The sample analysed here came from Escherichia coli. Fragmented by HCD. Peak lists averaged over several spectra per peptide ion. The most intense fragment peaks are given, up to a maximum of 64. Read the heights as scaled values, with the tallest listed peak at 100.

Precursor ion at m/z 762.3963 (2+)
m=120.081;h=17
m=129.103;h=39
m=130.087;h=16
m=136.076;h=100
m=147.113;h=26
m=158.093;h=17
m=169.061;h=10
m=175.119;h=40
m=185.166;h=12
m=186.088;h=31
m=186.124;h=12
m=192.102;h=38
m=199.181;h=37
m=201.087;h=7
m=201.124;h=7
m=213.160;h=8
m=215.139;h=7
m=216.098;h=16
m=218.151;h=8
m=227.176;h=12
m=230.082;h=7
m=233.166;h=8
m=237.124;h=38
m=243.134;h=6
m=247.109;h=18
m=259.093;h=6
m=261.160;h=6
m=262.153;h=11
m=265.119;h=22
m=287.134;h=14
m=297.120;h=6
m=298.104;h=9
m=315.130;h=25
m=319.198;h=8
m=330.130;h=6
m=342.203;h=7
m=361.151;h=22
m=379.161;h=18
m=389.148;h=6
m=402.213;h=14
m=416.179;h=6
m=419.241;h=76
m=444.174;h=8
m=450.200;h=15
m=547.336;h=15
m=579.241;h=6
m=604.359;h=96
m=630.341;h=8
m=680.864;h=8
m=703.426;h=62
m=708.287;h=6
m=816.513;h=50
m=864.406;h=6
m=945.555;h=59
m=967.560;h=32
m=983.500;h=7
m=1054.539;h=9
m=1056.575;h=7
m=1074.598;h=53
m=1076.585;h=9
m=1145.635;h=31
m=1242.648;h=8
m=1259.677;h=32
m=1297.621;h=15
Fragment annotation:
175.119 y1 +R
419.241 y3 +PF
547.336 y4 +K
604.359 y5 +G
703.426 y6 +V
816.513 y7 +L
945.555 y8 +E
1074.598 y9 +E
1145.635 y10 +A
1259.677 y11 +N
630.341 y11++
680.864 y12++ +T
265.119 b2 +YT
379.161 b3 +N
450.200 b4 +A
579.241 b5 +E
708.287 b6 +E
158.093 y1-NH3
402.213 y3-NH3
1242.648 y11-NH3
247.109 b2-H2O
361.151 b3-H2O
237.124 a2
185.166 int LV-CO
186.088 int NA
186.124 int GK
201.087 int AE
213.160 int LV
215.139 int EL-CO
216.098 int TN
243.134 int EL
259.093 int EE
287.134 int TNA
297.120 int NAE-H2O
315.130 int NAE
330.130 int AEE
342.203 int ELV
416.179 int TNAE
444.174 int NAEE
120.081 F immonium
136.076 Y immonium
Best match: YTNAEELVGKPFR (confident, 99%)
Molecular formula: C69H106N18O21; Calculated mass: 1522.7780 Da; Bonds covered: 11 of 12